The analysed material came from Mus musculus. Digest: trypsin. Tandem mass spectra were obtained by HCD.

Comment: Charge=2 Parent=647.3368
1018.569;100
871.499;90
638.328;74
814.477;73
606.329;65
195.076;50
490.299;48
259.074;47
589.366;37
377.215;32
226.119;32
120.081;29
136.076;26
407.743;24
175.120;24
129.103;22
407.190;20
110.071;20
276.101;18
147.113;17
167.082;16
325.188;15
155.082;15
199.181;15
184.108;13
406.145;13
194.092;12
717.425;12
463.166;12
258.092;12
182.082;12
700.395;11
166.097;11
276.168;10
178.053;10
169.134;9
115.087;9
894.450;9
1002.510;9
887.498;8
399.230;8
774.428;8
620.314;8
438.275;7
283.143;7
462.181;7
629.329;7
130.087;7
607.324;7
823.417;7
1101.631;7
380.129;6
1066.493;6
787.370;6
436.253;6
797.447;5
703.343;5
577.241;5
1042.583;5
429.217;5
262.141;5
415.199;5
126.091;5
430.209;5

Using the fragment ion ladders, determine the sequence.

The neutral mass of the precursor (m/z 647.3368, 2+) is 1292.659 Da.

For the y series, read from the C-terminus and start from water plus a proton (19.018):
y1 175.120: +156.102 = R
y2 276.168: +101.048 = T
y3 377.215: +101.047 = T
y4 490.299: +113.084 = L/I
y5 589.366: +99.067 = V
y6 717.425: +128.059 = Q
y7 814.477: +97.052 = P
y8 871.499: +57.022 = G
y9 1018.569: +147.070 = F
Last y ion to whole peptide (MH+): 275.10 = possibly M(+15.99) + Q

b-ion series, N-terminus onward, starting at 1.007 (a proton):
b2 276.101: +275.094 = possibly M(+15.99) + Q
b ion 577.241: +301.140 = a stretch that the mass alone does not identify

These steps get as far as [275.094 Da]FGPQVLTTR, leaving the gaps open. Each L may be isoleucine.

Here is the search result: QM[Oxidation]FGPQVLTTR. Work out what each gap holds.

275.094: QM[Oxidation], 275.094 by calculation
Calculated mass 1292.655 Da; observed 1292.659 Da.

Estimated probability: 99%
Fragment matches: 120.081 is Imm-F, 155.082 is internal GP, 175.120 is y1, 226.119 is internal PQ, 258.092 is b2-18, 259.074 is b2-17, 276.101 is b2, 276.168 is y2, 283.143 is internal GPQ, 325.188 is internal PQV, 377.215 is y3, 399.230 is y7-17^2, 406.145 is b3-17, 407.743 is y7^2, 430.209 is internal FGPQ, 436.253 is y8^2, 462.181 is b4-18, 463.166 is b4-17, 490.299 is y4, 577.241 is b5, 589.366 is y5, 638.328 is precursor-18^2, 700.395 is y6-17, 717.425 is y6, 797.447 is y7-17, 814.477 is y7, 871.499 is y8, 1018.569 is y9